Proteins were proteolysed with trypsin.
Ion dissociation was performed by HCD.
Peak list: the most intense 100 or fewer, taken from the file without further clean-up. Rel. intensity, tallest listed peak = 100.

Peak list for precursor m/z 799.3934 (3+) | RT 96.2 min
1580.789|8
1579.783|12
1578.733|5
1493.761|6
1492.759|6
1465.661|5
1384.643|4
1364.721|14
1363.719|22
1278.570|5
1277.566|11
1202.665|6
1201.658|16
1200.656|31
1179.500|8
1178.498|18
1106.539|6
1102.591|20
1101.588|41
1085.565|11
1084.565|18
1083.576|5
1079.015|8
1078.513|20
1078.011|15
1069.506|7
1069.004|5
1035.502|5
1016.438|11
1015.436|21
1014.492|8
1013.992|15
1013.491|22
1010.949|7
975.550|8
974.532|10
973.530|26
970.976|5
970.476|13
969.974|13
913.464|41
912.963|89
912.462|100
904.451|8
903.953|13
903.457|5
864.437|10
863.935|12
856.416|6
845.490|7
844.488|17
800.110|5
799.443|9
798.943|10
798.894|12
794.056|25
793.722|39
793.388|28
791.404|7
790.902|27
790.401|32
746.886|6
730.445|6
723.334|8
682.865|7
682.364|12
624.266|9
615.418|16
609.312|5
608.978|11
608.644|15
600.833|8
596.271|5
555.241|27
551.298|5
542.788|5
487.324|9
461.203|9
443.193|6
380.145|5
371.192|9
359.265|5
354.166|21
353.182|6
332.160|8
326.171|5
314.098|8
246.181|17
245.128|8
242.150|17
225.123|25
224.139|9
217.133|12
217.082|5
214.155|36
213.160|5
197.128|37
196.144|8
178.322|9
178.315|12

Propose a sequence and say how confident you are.
1. QLESDPFSEYVQENDKGAIVK, very high, 99%

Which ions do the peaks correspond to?
| m/z | ion |
|---|---|
| 213.160 | internal-IV |
| 214.155 | a(2) |
| 217.082 | internal-ES |
| 217.133 | internal-PF-CO |
| 224.139 | b(2)-H2O |
| 225.123 | b(2)-NH3 |
| 242.150 | b(2) |
| 245.128 | internal-PF |
| 246.181 | y(2) |
| 332.160 | internal-PFS |
| 353.182 | b(3)-H2O |
| 354.166 | b(3)-NH3 |
| 359.265 | y(3) |
| 371.192 | b(3) |
| 380.145 | internal-SEY |
| 461.203 | internal-PFSE |
| 487.324 | y(5) |
| 542.788 | y(10)-NH3++ |
| 551.298 | y(10)++ |
| 555.241 | b(5)-H2O |
| 600.833 | y(11)++ |
| 615.418 | y(6) |
| 624.266 | internal-PFSEY |
| 682.364 | y(12)++ |
| 682.865 | y(12)++ M+1 |
| 723.334 | internal-PFSEYV |
| 730.445 | y(7) |
| 746.886 | y(13)++ |
| 790.401 | y(14)++ |
| 790.902 | y(14)++ M+1 |
| 791.404 | y(14)++ M+2 |
| 793.388 | parent-H2O+++ |
| 793.722 | parent-H2O+++ M+1 |
| 794.056 | parent-H2O+++ M+2 |
| 844.488 | y(8) |
| 845.490 | y(8) M+1 |
| 863.935 | y(15)++ |
| 864.437 | y(15)++ M+1 |
| 903.457 | y(16)-H2O++ |
| 903.953 | y(16)-NH3++ |
| 904.451 | y(16)-NH3++ M+1 |
| 912.462 | y(16)++ |
| 912.963 | y(16)++ M+1 |
| 913.464 | y(16)++ M+2 |
| 969.974 | y(17)++ |
| 970.476 | y(17)++ M+1 |
| 970.976 | y(17)++ M+2 |
| 973.530 | y(9) |
| 974.532 | y(9) M+1 |
| 1010.949 | b(18)-NH3++ |
| 1013.491 | y(18)++ |
| 1013.992 | y(18)++ M+1 |
| 1014.492 | y(18)++ M+2 |
| 1015.436 | b(9)-H2O |
| 1016.438 | b(9)-H2O M+1 |
| 1069.004 | y(19)-H2O++ |
| 1069.506 | y(19)-NH3++ |
| 1078.011 | y(19)++ |
| 1078.513 | y(19)++ M+1 |
| 1079.015 | y(19)++ M+2 |
| 1083.576 | y(10)-H2O |
| 1084.565 | y(10)-NH3 |
| 1085.565 | y(10)-NH3 M+1 |
| 1101.588 | y(10) |
| 1102.591 | y(10) M+1 |
| 1178.498 | b(10)-H2O |
| 1179.500 | b(10)-H2O M+1 |
| 1200.656 | y(11) |
| 1201.658 | y(11) M+1 |
| 1202.665 | y(11) M+2 |
| 1277.566 | b(11)-H2O |
| 1278.570 | b(11)-H2O M+1 |
| 1363.719 | y(12) |
| 1364.721 | y(12) M+1 |
| 1492.759 | y(13) |
| 1493.761 | y(13) M+1 |
| 1579.783 | y(14) |
| 1580.789 | y(14) M+1 |

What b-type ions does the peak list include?
b2 and b3.

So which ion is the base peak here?
The signal at m/z 912.462 corresponds to y(16)++, namely the last 16 residues (PFSEYVQENDKGAIVK), charge 2+.